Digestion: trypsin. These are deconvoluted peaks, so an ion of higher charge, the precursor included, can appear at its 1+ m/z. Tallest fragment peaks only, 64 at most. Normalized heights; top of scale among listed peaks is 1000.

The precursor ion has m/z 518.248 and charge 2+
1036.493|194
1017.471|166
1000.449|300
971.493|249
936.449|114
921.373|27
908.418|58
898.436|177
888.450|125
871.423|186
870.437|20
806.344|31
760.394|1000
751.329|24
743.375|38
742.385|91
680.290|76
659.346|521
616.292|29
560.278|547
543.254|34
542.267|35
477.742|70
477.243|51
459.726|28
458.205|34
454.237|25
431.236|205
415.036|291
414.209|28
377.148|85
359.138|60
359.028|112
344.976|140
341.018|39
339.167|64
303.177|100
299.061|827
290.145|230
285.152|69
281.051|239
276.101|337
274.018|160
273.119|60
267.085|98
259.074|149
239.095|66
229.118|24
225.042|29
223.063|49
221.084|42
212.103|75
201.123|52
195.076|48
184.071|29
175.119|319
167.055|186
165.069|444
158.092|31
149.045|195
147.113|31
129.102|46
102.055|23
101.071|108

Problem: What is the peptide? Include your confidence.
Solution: M(ox)QTVEQQR, probability 0.99

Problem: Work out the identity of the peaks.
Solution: 101.071 -> imm Q, 102.055 -> imm E, 158.092 -> y1-NH3+, 175.119 -> y1+, 201.123 -> int. TV, 212.103 -> b2-CH4SO+, 229.118 -> int. VE, 259.074 -> b2-NH3+, 276.101 -> b2+, 303.177 -> y2+, 359.138 -> b3-H2O+, 377.148 -> b3+, 414.209 -> y3-NH3+, 431.236 -> y3+, 458.205 -> b4-H2O+, 542.267 -> y4-H2O+, 543.254 -> y4-NH3+, 560.278 -> y4+, 659.346 -> y5+, 742.385 -> y6-H2O+, 760.394 -> y6+, 870.437 -> y7-H2O+, 871.423 -> y7-NH3+, 888.450 -> y7+

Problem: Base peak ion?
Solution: m/z 760.394 is y6+: the last 6 residues (TVEQQR), charge 1+.

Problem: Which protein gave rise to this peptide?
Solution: WPP domain-interacting tail-anchored protein 1 isoform X1 (LOC104244857, A0A1U7Y3F6, Nicotiana sylvestris), residues 220 to 227 (other genes whose proteins hold it: 2).

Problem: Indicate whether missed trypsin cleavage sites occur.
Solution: Zero missed sites.